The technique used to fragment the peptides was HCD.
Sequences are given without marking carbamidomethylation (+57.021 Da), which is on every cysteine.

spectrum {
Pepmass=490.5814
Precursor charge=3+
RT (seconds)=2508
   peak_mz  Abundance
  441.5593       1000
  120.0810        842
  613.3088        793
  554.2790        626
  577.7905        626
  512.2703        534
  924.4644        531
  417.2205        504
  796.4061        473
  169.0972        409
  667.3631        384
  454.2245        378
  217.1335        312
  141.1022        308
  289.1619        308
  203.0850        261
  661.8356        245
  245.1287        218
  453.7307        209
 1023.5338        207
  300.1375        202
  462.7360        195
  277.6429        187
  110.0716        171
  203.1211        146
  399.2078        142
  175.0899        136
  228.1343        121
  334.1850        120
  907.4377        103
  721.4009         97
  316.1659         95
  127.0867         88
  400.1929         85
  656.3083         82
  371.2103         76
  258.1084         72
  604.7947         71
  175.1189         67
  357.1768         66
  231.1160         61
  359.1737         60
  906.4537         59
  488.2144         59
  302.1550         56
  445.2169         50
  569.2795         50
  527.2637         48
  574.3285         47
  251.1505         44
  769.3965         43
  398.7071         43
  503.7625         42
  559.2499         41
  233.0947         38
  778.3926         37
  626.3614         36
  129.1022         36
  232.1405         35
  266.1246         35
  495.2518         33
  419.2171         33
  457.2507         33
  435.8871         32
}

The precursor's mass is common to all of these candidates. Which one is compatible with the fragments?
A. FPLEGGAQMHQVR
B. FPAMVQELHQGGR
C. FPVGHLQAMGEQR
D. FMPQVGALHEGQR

FPAMVQELHQGGR, option B. Looking at matched b and y ions, we get 4 for A, 20 for B, 4 for C and 3 for D.

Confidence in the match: 99%
Peak annotations: {"H immonium": 110.07, "F immonium": 120.08, "internal PA-CO": 141.10, "internal PA": 169.10, "internal AM-CO": 175.09, "y1": 175.12, "internal AM": 203.09, "internal MV-CO": 203.12, "a2": 217.13, "internal VQ": 228.13, "internal MV": 231.12, "y2": 232.14, "b2": 245.13, "internal LH": 251.15, "internal QE": 258.11, "internal HQ": 266.12, "y5^2": 277.64, "y3": 289.16, "internal PAM": 300.14, "internal AMV": 302.16, "b3": 316.17, "y6^2": 334.19, "internal VQE": 357.18, "internal MVQ": 359.17, "y7^2": 398.71, "y4-H2O": 399.21, "y4-NH3": 400.19, "y4": 417.22, "y12^3": 441.56, "y8-H2O^2": 453.73, "y8-NH3^2": 454.22, "y8^2": 462.74, "internal MVQE": 488.21, "y9^2": 512.27, "b9^2": 527.26, "y5": 554.28, "y10-NH3^2": 569.28, "y10^2": 577.79, "y11-NH3^2": 604.79, "y11^2": 613.31, "internal PAMVQE": 656.31, "y12^2": 661.84, "y6": 667.36, "y7-H2O": 778.39, "y7": 796.41, "y8-H2O": 906.45, "y8-NH3": 907.44, "y8": 924.46, "y9": 1023.53}